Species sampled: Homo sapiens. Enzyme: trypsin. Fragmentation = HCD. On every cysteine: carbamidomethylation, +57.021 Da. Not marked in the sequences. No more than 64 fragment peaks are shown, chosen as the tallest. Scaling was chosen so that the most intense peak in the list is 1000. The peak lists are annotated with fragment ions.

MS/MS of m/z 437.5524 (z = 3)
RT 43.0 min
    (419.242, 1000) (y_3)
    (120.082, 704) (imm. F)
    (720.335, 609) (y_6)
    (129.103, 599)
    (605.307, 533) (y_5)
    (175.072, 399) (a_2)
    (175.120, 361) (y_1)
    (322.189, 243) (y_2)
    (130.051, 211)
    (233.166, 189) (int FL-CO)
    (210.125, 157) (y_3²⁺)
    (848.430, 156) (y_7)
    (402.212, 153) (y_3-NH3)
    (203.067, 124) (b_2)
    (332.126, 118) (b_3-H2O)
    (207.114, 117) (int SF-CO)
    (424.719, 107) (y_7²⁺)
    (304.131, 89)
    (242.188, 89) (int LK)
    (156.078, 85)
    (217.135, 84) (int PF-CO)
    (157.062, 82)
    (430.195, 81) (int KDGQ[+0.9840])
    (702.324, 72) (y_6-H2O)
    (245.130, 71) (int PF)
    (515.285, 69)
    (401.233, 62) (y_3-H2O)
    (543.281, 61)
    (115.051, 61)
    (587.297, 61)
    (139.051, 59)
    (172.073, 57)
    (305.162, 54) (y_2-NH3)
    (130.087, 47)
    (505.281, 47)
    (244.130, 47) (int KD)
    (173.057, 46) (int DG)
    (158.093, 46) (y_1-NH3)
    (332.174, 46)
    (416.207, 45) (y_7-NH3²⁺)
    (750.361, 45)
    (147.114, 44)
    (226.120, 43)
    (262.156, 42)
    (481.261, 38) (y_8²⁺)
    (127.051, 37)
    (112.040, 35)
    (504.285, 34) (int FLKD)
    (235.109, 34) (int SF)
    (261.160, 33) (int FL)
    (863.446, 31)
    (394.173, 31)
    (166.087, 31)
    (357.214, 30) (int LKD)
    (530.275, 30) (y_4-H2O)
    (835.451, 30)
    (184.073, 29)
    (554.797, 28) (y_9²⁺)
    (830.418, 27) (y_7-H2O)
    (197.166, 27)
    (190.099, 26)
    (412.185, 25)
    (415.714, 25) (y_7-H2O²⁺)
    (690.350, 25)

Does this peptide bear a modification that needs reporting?
Yes, this peptide carries deamidation on Q8.

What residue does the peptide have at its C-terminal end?
R = arginine.

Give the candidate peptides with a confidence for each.
DSFLKDGQ[+0.9840]PFR
Conf.: high